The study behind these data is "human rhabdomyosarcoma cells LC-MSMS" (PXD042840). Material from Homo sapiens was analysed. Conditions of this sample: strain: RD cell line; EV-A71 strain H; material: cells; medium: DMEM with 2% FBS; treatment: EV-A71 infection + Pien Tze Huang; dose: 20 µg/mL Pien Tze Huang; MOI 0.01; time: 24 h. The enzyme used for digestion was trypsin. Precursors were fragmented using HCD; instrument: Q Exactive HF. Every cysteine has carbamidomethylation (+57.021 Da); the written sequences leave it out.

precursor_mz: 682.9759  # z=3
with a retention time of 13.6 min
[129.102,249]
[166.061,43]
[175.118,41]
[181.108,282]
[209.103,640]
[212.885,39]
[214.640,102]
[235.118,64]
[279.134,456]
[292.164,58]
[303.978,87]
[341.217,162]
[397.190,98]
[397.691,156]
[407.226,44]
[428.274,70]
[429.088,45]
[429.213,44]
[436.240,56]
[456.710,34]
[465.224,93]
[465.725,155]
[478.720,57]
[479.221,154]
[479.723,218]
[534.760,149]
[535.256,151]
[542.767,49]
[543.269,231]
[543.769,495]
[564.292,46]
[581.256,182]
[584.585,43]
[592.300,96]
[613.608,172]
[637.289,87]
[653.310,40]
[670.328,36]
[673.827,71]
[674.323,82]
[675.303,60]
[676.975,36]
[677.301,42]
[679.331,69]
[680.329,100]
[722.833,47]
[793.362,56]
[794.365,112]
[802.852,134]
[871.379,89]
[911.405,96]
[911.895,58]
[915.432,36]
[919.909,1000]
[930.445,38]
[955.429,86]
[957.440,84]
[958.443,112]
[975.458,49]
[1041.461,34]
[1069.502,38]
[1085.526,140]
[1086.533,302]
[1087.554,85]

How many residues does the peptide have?
Peptide length = 17 residues.

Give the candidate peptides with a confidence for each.
HAPHCLSEEEGEQDRPR (prob. 99%)

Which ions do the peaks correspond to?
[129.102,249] unassigned
[166.061,43] unassigned
[175.118,41] y1
[181.108,282] a2
[209.103,640] b2
[212.885,39] unassigned
[214.640,102] y3++
[235.118,64] unassigned
[279.134,456] unassigned
[292.164,58] unassigned
[303.978,87] unassigned
[341.217,162] unassigned
[397.190,98] unassigned
[397.691,156] unassigned
[407.226,44] unassigned
[428.274,70] y3
[429.088,45] unassigned
[429.213,44] y7++
[436.240,56] unassigned
[456.710,34] unassigned
[465.224,93] unassigned
[465.725,155] unassigned
[478.720,57] unassigned
[479.221,154] unassigned
[479.723,218] unassigned
[534.760,149] unassigned
[535.256,151] unassigned
[542.767,49] unassigned
[543.269,231] unassigned
[543.769,495] unassigned
[564.292,46] unassigned
[581.256,182] y14+++
[584.585,43] unassigned
[592.300,96] unassigned
[613.608,172] y15+++
[637.289,87] y16+++
[653.310,40] unassigned
[670.328,36] unassigned
[673.827,71] unassigned
[674.323,82] unassigned
[675.303,60] unassigned
[676.975,36] precursor-H2O+++
[677.301,42] precursor-NH3+++
[679.331,69] unassigned
[680.329,100] unassigned
[722.833,47] y12++
[793.362,56] unassigned
[794.365,112] unassigned
[802.852,134] y13++
[871.379,89] y14++
[911.405,96] y15-NH3++
[911.895,58] unassigned
[915.432,36] unassigned
[919.909,1000] y15++
[930.445,38] unassigned
[955.429,86] y16++
[957.440,84] unassigned
[958.443,112] unassigned
[975.458,49] unassigned
[1041.461,34] unassigned
[1069.502,38] unassigned
[1085.526,140] unassigned
[1086.533,302] unassigned
[1087.554,85] unassigned